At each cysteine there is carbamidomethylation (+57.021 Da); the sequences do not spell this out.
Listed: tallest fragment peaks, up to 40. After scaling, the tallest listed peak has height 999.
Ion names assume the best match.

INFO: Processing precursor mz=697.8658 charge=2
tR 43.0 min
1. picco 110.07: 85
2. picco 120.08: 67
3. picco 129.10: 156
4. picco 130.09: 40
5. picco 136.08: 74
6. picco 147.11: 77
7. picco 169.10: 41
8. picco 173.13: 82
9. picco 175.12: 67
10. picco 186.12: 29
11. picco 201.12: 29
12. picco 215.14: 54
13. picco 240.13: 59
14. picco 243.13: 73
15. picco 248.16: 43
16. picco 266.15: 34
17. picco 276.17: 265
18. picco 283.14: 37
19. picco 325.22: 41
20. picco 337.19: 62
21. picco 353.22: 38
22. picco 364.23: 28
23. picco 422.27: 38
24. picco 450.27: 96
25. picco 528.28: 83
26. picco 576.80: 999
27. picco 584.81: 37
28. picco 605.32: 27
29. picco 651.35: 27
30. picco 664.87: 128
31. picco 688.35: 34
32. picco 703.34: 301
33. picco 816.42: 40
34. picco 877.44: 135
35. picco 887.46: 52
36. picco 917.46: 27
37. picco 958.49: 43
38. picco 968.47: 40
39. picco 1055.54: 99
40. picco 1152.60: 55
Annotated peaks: 175.12 (y1); 276.17 (y2); 703.34 (y6); 816.42 (y7); 887.46 (y8); 958.49 (y9); 1055.54 (y10); 528.28 (y10 2+); 1152.60 (y11); 576.80 (y11 2+); 243.13 (b2); 215.14 (a2); 169.10 (internal-PA); 240.13 (internal-PAA); 266.15 (internal-PPA); 337.19 (internal-PPAA); 353.22 (internal-PAAI); 450.27 (internal-PPAAI)
Rank 1: IEPPAAIPSQDTR (confidence 99%)
Theoretical neutral mass: 1393.7201 Da
Matched intensity: 66%
Cleavages seen: 8 of 12
Order not shown by the fragments: I1-E2, P8-D11

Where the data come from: Organism of origin: Nasonia vitripennis. Proteolytic enzyme: trypsin. The measurements were made on Q Exactive HF.